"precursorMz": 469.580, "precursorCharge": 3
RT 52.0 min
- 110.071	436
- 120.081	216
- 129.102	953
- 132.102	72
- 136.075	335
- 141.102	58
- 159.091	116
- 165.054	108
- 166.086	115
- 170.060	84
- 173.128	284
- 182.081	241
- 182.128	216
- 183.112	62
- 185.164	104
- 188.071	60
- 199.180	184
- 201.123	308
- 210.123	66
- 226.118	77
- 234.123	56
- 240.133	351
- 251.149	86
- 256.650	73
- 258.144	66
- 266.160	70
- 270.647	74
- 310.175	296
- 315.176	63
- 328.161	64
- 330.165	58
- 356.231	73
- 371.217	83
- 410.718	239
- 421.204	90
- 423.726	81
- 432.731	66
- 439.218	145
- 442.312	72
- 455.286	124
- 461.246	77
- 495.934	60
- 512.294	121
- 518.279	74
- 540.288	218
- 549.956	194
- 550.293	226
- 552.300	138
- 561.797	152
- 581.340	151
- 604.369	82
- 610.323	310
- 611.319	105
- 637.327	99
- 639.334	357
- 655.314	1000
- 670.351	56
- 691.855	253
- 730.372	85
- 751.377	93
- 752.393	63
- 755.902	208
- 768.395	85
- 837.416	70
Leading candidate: ARSPGADLSLEKY (secure)
Modifications: none; Elemental formula: C61H99N17O21; Calculated monoisotopic mass: 1405.7201 Da; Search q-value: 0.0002; Protein: Peroxisomal acyl-coenzyme A oxidase 3 (ACOX3, O15254); Position in protein: 62-74; Protein's organism: Homo sapiens; Observed mass: 1405.718 Da; Residues the ladder does not order: A1-S3, P4-A6
What each peak is: 136.075 = imm(Y), 182.081 = y1, 226.118 = int. PGA, 270.647 = b6^2, 310.175 = y2, 315.176 = b3, 328.161 = b7^2, 330.165 = int. SLE, 421.204 = y3-H2O, 439.218 = y3, 512.294 = a6, 540.288 = b6, 552.300 = y4, 639.334 = y5, 655.314 = b7, 751.377 = b8-NH3, 768.395 = b8, 837.416 = b9-H2O

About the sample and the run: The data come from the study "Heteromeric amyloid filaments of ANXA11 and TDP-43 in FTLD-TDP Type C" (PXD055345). The sample comes from Homo sapiens. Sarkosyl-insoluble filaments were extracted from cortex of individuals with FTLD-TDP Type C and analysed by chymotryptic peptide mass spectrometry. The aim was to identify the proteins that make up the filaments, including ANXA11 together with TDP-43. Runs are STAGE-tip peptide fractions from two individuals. Experimental condition: material: prefrontal cortex, sarkosyl-insoluble filament extract; clinical group: FTLD-TDP type C; extract: sarkosyl-insoluble, chymotrypsin digest; fraction: 2. enzyme=chymotrypsin. Acquisition details: instrument Q Exactive Plus, fragmentation HCD.